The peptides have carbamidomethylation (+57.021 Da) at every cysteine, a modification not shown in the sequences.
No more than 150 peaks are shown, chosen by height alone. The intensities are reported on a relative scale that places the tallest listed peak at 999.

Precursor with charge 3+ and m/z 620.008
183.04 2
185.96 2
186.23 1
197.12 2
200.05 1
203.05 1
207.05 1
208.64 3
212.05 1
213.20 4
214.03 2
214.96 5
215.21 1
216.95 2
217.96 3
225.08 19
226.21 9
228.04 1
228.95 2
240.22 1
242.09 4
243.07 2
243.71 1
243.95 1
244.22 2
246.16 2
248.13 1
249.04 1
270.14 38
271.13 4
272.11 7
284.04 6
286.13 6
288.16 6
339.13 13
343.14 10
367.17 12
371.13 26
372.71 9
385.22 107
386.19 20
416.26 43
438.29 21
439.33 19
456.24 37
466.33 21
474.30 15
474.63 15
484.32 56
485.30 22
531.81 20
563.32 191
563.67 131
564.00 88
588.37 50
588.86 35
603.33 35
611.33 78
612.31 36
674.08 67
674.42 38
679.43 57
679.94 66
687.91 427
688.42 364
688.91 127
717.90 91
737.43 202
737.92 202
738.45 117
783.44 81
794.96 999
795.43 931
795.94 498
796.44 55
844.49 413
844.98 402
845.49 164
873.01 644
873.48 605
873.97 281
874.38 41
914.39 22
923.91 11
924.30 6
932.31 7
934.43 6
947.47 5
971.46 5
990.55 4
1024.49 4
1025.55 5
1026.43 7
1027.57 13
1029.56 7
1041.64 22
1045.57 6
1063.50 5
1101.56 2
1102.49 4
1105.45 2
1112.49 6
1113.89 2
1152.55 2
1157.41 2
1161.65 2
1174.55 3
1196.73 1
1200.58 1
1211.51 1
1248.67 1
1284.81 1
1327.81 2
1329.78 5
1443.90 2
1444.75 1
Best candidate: LGVDVQALDTALMDRLK (prob. 99%)
Modifications: none; Formula: C80H140N22O26S; Monoisotopic mass: 1857.0030 Da; Bonds covered: 7 of 16; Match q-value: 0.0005; Neutral mass: 1857.002 Da; Residues the ladder does not order: Q6-A7, L8-D14, R15-K17
Assignments: y(3) +RLK (416.26), y(10)^2+ (588.37), y(12)^2+ +QA (687.91), y(13)^2+ +V (737.43), y(14)^2+ +D (794.96), y(15)^2+ +V (844.49), y(15)^3+ (563.32), y(16)^2+ +G (873.01), b(3) +LGV (270.14), b(4) +D (385.22), b(5) +V (484.32), b(5)-H2O (466.33), b(4) isotope (386.19), b(5) isotope (485.30)

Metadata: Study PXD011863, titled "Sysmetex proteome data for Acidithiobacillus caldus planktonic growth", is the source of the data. Sample species: Acidithiobacillus caldus. Sample details: material: planktonic cells. Digestion of the proteins employed trypsin. The experiment used LTQ Orbitrap Elite as its mass spectrometer. Fragments were measured at unit resolution, so match them within 0.5 m/z.